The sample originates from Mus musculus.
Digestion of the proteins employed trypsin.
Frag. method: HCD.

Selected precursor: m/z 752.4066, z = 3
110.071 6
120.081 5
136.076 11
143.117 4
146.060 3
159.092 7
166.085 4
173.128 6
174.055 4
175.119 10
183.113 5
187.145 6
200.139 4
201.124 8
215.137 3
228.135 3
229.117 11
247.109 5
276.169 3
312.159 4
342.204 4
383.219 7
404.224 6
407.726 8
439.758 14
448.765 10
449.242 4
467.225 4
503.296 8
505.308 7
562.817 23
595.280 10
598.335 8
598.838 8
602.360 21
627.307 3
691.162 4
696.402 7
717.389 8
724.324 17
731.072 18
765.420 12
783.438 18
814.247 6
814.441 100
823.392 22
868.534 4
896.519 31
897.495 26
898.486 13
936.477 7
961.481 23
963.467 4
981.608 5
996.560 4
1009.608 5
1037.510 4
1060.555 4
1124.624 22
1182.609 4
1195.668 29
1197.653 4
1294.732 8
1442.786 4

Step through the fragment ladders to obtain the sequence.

A precursor at m/z 752.4066 with charge 3+ means a neutral mass of 2254.198 Da.

The y ladder begins at 19.018 (water plus a proton) and is read from the C-terminus:
y1 175.119: +156.101 = R
y2 276.169: +101.050 = T
y3 404.224: +128.055 = Q
y4 503.296: +99.072 = V
y5 602.360: +99.064 = V
y6 717.389: +115.029 = D
y7 814.441: +97.052 = P
y8 961.481: +147.040 = M(+15.99)
y9 1060.555: +99.074 = V
From the last y ion to the intact peptide (MH+): 1194.65 = a gap, not read here

b ions, from the N-terminus, starting at a proton (1.007):
b? 696.402: +695.395 = a gap, not read here
b? 783.438: +87.036 = S
b? 896.519: +113.081 = L/I
b? 1009.608: +113.089 = L/I
b? 1124.624: +115.016 = D
b? 1195.668: +71.044 = A
b? 1294.732: +99.064 = V

That gives [695.395 Da]SLLDAVM[+15.9949]PDVVQTR; these steps do not settle the rest. Read L as L or I.

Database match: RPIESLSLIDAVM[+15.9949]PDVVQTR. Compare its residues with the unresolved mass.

The gap of 695.395 is RPIESL, calculated 695.397.
Peptide mass: 2254.199 Da (calculated).

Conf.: confident, 99%
Peak identities: 173.128 -> internal SL-CO | 175.119 -> y1 | 183.113 -> internal SL-H2O | 200.139 -> internal VQ-CO | 201.124 -> internal SL | 228.135 -> internal VQ | 229.117 -> internal ID | 247.109 -> internal VM[+15.9949] | 276.169 -> y2 | 342.204 -> internal LID | 383.219 -> b7-H2O^2+ | 404.224 -> y3 | 407.726 -> y7^2+ | 439.758 -> b8-H2O^2+ | 448.765 -> b8^2+ | 503.296 -> y4 | 505.308 -> b9^2+ | 562.817 -> b10^2+ | 598.335 -> b11^2+ | 598.838 -> b11^2+ M+1 | 602.360 -> y5 | 696.402 -> b6 | 717.389 -> y6 | 731.072 -> prec-CH4SO^3+ | 765.420 -> b7-H2O | 783.438 -> b7 | 814.441 -> y7 | 896.519 -> b8 | 936.477 -> y17-NH3^2+ | 961.481 -> y8 | 981.608 -> a9 | 1009.608 -> b9 | 1060.555 -> y9 | 1124.624 -> b10 | 1182.609 -> y11-CH4SO | 1195.668 -> b11 | 1294.732 -> b12